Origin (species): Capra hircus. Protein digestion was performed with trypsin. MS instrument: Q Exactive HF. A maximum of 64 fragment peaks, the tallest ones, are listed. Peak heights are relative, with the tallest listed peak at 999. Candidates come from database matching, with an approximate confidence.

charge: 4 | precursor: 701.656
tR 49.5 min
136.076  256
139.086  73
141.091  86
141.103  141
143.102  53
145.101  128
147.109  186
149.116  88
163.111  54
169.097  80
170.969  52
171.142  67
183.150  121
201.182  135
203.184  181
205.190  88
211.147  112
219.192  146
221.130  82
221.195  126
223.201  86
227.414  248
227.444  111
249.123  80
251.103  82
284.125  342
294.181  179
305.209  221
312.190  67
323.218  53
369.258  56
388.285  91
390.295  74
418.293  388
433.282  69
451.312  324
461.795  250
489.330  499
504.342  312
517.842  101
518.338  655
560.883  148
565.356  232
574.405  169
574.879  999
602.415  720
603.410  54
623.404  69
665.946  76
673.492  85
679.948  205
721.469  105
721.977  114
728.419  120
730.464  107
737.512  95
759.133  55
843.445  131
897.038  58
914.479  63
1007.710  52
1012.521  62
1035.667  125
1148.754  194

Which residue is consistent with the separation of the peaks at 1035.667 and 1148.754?
The difference is 113.087, which corresponds to leucine or isoleucine (L/I), residue mass 113.084.

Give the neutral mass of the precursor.
Taking the proton mass 1.00728 off the m/z and then multiplying by 4 gives 2802.595 Da.

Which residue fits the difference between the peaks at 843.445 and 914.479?
The spacing comes out at 71.034. That corresponds to alanine (A), residue mass 71.037.

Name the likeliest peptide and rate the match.
#1 [iTRAQ8plex]-K[iTRAQ8plex]QGLLPLTFADPADYNK[iTRAQ8plex] (confident, 99%)

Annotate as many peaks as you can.
574.879 b5++, 518.338 b4++, 451.312 y1, 136.076 Y immonium, 461.795 b3++, 565.356 y2, 305.209 tag ion, 679.948 b7++, 1148.754 b5, 294.181 internal PLT-H2O, 843.445 y4, 1035.667 b4, 728.419 y3, 721.977 b8-H2O++ isotope, 730.464 b8++, 721.469 b8-H2O++, 737.512 b1, 623.404 b6++, 433.282 b2++, 312.190 internal PLT, 914.479 y5, 897.038 b11++, 369.258 b1++

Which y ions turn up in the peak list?
y1, y2, y3, y4 and y5.

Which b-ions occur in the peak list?
b1, b2, b3, b4, b5, b6, b7, b8 and b11.